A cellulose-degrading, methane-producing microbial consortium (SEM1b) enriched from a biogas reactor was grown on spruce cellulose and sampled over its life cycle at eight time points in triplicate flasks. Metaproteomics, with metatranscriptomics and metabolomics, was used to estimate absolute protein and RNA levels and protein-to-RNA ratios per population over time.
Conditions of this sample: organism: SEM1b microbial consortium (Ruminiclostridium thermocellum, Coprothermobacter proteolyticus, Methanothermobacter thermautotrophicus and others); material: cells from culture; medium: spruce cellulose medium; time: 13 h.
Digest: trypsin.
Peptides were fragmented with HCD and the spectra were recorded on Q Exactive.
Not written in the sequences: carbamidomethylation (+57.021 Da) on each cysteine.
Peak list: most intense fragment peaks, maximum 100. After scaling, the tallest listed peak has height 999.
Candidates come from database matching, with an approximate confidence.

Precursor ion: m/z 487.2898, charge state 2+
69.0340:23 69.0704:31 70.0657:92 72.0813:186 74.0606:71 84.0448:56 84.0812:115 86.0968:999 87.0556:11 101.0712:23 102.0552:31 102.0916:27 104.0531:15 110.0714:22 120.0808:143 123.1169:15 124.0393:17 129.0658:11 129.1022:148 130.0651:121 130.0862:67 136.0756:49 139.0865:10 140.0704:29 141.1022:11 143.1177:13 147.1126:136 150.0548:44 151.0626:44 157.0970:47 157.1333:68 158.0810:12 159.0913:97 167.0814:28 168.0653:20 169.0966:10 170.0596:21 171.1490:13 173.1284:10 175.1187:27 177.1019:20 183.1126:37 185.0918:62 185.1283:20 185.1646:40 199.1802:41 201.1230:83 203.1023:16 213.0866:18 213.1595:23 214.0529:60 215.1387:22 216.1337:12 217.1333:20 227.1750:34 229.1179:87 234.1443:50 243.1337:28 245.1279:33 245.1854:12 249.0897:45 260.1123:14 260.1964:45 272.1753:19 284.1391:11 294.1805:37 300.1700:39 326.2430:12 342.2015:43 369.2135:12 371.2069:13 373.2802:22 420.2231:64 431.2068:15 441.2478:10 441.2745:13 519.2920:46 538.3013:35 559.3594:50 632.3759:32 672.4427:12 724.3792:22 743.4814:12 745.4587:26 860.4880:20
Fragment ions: 147.1126 is y1 +K | 234.1443 is y2 +S | 420.2231 is y3 +W | 519.2920 is y4 +V | 632.3759 is y5 +I | 745.4587 is y6 +I | 860.4880 is y7 +D | 229.1179 is b2 +ID | 342.2015 is b3 +I | 129.1022 is y1-18 | 130.0862 is y1-17 | 216.1337 is y2-18 | 201.1230 is a2 | 185.1646 is IV-28 internal | 199.1802 is II-28 internal | 213.1595 is IV internal | 227.1750 is II internal | 326.2430 is IIV internal | 72.0813 is immonium V | 84.0812 is immonium K-17 | 86.0968 is immonium L/I | 159.0913 is immonium W
Leading candidate: IDIIVWSK
Chance of being right: 0.99
Modifications: none
Molecular formula: C47H76N10O12
Precursor mass error: +0.6 ppm
Source protein: Transcription termination/antitermination protein NusA (nusA, A0A1H2YD19)
Location: 270-277
Organism: Tepidimicrobium xylanilyticum